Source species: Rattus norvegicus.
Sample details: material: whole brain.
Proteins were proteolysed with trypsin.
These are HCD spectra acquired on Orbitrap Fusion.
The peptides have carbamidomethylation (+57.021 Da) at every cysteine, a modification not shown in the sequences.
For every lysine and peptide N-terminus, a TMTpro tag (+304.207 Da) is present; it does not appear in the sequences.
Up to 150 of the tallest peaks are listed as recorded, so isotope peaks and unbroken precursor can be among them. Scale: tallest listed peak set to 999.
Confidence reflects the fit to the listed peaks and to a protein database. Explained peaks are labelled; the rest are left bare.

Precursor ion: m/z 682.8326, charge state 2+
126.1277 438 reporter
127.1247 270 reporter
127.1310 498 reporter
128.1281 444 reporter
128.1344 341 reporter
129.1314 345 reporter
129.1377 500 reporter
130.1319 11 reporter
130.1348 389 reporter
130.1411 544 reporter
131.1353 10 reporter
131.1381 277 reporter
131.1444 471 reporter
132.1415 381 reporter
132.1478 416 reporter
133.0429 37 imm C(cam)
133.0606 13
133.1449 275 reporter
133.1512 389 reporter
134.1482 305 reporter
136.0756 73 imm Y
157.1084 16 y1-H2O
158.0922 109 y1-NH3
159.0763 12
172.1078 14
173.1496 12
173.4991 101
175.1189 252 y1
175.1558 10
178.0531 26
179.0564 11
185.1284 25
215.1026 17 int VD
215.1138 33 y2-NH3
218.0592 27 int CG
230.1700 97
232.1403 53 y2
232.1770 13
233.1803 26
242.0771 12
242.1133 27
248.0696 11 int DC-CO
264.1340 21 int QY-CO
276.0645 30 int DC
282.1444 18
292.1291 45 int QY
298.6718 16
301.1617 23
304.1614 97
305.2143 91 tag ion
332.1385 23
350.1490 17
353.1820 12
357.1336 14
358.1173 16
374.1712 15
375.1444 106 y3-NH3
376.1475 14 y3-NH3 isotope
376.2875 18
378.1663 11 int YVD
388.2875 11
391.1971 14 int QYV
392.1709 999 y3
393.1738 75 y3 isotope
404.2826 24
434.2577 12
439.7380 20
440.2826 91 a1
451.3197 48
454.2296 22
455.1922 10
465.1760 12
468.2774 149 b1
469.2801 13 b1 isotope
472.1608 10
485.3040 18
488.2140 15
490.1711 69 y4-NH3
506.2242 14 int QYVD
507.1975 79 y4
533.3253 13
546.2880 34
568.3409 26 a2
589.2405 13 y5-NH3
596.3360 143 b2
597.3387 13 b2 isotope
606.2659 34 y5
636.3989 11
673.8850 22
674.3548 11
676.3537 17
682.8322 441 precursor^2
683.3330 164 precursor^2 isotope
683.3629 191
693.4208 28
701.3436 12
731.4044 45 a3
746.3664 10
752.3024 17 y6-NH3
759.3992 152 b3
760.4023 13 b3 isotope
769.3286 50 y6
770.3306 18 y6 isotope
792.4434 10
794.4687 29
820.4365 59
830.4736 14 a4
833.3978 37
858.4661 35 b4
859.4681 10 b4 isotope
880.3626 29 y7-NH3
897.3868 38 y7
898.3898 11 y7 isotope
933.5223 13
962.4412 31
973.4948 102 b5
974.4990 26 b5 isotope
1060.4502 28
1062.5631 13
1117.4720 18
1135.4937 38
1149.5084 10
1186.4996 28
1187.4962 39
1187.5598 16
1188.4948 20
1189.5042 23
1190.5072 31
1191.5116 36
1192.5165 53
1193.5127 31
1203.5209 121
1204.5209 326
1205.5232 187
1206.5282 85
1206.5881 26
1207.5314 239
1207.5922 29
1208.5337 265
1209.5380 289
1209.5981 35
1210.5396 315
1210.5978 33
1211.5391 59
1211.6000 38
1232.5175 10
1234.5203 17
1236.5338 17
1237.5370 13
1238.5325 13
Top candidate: YQYVDCGR, high, 99%
Calculated monoisotopic mass: 1363.6515 Da | Precursor error: -0.6 ppm | Intensity explained: 72% | Protein match: Transmembrane protein 106B (Tmem106b, Q6AYA5) | Protein positions: 249-256 | Organism: Rattus norvegicus